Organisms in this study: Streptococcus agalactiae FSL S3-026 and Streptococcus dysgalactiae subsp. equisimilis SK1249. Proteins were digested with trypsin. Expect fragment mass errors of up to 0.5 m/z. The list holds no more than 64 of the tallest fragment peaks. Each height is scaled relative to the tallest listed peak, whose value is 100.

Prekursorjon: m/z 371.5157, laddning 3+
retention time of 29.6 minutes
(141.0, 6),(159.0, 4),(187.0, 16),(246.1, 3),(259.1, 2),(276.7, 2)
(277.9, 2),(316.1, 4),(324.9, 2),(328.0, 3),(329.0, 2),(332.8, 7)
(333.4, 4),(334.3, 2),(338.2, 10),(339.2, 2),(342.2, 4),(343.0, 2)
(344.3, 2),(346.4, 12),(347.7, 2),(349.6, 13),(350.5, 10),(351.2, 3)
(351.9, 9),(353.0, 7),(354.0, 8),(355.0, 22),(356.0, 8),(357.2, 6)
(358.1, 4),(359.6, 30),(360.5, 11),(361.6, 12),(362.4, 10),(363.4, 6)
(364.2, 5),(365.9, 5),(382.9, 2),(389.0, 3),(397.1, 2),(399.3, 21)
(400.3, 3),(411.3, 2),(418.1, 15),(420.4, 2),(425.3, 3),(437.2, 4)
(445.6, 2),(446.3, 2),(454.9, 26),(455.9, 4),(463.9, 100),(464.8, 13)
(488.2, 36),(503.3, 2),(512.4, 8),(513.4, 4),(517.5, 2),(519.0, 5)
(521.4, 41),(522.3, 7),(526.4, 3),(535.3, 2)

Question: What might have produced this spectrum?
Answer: ADEVHDSLAR
Chance of being right: 0.99

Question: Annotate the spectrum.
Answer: y2 +AR = 246.1, y3 +L = 359.6, y6++ +HDS = 349.6, y7++ +V = 399.3, y8++ +E = 463.9, y9++ +D = 521.4, b2 +AD = 187.0, b3 +E = 316.1, y8-H2O++ = 454.9, y9-H2O++ = 512.4, y3 M+1 = 360.5